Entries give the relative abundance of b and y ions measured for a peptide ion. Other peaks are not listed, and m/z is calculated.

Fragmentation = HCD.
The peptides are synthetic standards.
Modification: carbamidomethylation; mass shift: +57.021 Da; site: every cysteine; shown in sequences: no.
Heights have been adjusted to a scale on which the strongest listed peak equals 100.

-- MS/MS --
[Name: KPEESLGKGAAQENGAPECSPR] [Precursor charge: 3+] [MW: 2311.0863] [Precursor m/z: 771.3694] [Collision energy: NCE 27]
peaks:
226.155 | 10 [b2]
373.169 | 10 [y6 2+]
663.338 | 20 [b13 2+]
720.360 | 20 [b14 2+]
745.330 | 100 [y6]
784.389 | 60 [b16 2+]
873.388 | 20 [y8]
914.934 | 10 [y18 2+]
987.431 | 20 [y9]
1043.977 | 20 [y20 2+]
1092.503 | 30 [y21 2+]
1116.474 | 20 [y10]

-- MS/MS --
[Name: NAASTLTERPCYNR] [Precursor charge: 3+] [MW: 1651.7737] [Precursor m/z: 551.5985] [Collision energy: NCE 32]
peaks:
175.119 | 6 [y1]
186.087 | 20 [b2]
257.124 | 7 [b3]
289.162 | 1 [y2]
433.208 | 6 [y6 2+]
497.730 | 3 [y7 2+]
548.254 | 17 [y8 2+]
604.796 | 18 [y9 2+]
655.320 | 24 [y10 2+]
698.836 | 74 [y11 2+]
709.309 | 7 [y5]
734.354 | 100 [y12 2+]
769.873 | 11 [y13 2+]

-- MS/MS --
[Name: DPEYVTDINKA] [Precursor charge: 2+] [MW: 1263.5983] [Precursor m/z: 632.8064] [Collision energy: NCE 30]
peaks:
213.087 | 68 [b2]
218.150 | 18 [y2]
332.193 | 28 [y3]
342.130 | 100 [b3]
445.277 | 15 [y4]
462.245 | 3 [y8 2+]
505.193 | 33 [b4]
560.304 | 16 [y5]
575.293 | 19 [y10 2+]
604.261 | 14 [b5]
661.352 | 53 [y6]
705.309 | 6 [b6]
760.420 | 67 [y7]
820.336 | 8 [b7]
923.483 | 41 [y8]
1052.526 | 19 [y9]

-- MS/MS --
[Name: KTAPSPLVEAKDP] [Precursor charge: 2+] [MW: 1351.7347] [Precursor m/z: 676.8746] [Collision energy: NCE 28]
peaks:
116.071 | 12 [y1]
230.150 | 5 [b2]
231.098 | 15 [y2]
301.187 | 6 [b3]
359.193 | 4 [y3]
397.742 | 1 [b8 2+]
430.230 | 4 [y4]
434.742 | 1 [y8 2+]
462.263 | 2 [b9 2+]
485.272 | 4 [b5]
526.785 | 2 [y10 2+]
559.272 | 3 [y5]
561.830 | 2 [b11 2+]
562.303 | 4 [y11 2+]
619.343 | 100 [b12 2+]
658.341 | 3 [y6]
695.409 | 4 [b7]
794.477 | 8 [b8]
868.477 | 5 [y8]
923.520 | 11 [b9]
994.557 | 16 [b10]
1052.562 | 11 [y10]
1122.652 | 7 [b11]
1123.599 | 9 [y11]
1224.647 | 3 [y12]
1237.679 | 2 [b12]

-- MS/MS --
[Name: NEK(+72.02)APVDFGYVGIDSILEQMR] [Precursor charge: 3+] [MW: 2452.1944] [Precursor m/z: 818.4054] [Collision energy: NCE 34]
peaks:
175.119 | 18 [y1]
244.093 | 4 [b2]
306.159 | 8 [y2]
413.701 | 3 [b7 2+]
434.218 | 18 [y3]
444.209 | 42 [b3]
515.246 | 33 [b4]
515.746 | 6 [b9 2+]
563.261 | 29 [y4]
612.299 | 2 [b5]
646.812 | 1 [b11 2+]
676.345 | 45 [y5]
711.367 | 5 [b6]
712.366 | 3 [y12 2+]
789.429 | 13 [y6]
826.394 | 16 [b7]
876.461 | 46 [y7]
973.463 | 6 [b8]
991.488 | 60 [y8]
1030.484 | 27 [b9]
1104.572 | 19 [y9]
1105.562 | 8 [y19 2+]
1161.593 | 100 [y10]
1193.547 | 9 [b10]
1260.662 | 24 [y11]
1349.637 | 3 [b12]
1423.725 | 2 [y12]